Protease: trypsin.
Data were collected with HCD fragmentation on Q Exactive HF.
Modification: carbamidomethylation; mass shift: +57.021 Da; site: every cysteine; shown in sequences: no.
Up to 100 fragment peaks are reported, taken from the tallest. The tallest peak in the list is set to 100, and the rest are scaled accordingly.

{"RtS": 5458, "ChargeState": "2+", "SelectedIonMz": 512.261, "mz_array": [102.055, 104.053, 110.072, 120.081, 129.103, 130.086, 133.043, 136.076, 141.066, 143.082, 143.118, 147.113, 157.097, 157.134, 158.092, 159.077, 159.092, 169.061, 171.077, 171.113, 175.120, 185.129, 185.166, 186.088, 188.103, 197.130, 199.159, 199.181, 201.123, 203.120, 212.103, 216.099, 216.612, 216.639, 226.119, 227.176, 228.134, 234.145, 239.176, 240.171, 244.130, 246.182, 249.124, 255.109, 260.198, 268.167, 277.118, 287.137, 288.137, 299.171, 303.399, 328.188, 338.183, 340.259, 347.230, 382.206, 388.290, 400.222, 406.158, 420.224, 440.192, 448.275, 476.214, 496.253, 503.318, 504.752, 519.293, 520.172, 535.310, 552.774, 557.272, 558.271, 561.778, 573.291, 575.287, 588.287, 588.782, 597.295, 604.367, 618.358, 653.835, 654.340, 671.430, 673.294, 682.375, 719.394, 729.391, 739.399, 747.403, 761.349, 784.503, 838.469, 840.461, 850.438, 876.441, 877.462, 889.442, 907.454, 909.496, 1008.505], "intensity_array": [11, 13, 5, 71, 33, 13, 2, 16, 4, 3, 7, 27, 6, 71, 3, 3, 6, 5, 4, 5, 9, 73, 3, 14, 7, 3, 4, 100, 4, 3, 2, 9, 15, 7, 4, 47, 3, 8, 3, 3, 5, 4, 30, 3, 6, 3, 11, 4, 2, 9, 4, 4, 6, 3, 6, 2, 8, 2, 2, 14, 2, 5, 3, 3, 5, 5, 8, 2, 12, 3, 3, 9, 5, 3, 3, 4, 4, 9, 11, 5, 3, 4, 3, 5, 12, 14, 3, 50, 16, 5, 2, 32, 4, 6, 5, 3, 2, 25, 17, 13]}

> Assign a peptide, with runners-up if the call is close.
#1 FEEVVWSK (99%)

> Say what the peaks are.
immonium F at 120.081, y(1)-H2O at 129.103, a(2) at 249.124, y(1) at 147.113, y(6) at 747.403, y(3) at 420.224, y(1)-NH3 at 130.086, b(2) at 277.118, immonium E at 102.055, y(2) at 234.145, y(4) at 519.293, immonium W at 159.092, y(5) at 618.358, y(7) at 876.441, internal EVV at 328.188, y(6)-H2O at 729.391, b(3) at 406.158
Likely co-fragmented peptide: LAVGFSTTVK, 2+, precursor 511.80. Ions: b(2) at 185.129, y(2) at 246.182, y(3) at 347.230, y(4) at 448.275, y(5) at 535.310, y(6) at 682.375, y(7) at 739.399, y(8) at 838.469